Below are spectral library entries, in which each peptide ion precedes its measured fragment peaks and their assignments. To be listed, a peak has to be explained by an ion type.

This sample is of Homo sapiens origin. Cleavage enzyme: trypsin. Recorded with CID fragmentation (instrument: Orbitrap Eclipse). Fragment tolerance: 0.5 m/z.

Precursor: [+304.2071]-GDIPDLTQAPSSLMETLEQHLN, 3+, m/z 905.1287
590.4 40 b3
608.5 100 b9++
640.3 40 y5
641.3 12 y5 isotope
750.1 56 y13++
753.4 15 y6
785.6 24 y14++
791.6 29 b13-H2O++
800.6 12 b13++
802.5 17 b5
854.4 14 y7
887.5 20 a6
915.5 18 b6
972.2 21 b16-H2O++
981.2 19 b16++
983.5 14 y8
1016.5 11 b7
1028.7 100 b17-H2O++
1037.7 10 b17++
1114.5 17 y9
1144.6 25 b8
1145.6 13 b8 isotope
1215.7 74 b9
1216.7 28 b9 isotope
1234.8 44 b20++
1291.4 16 b21++
1498.7 28 y13
1499.7 18 y13 isotope
Certainty: 99%

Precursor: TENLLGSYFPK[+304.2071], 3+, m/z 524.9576
274.7 75 y2++
348.3 22 y3++
429.8 4 y4++
451.3 36 y1
452.3 6 y1 isotope
458.3 7 b4
473.4 10 y5++
501.9 27 y6++
504.5 19 b9-H2O++
513.4 70 b9++
548.4 100 y2
549.4 14 y2 isotope
558.5 10 y7++
571.3 11 b5
628.3 5 b6
672.1 4 y9++
695.5 5 y3
860.4 6 b8-H2O
878.4 31 b8
879.5 9 b8 isotope
1007.5 4 b9-H2O
1025.5 26 b9
1026.5 11 b9 isotope
Certainty: 99%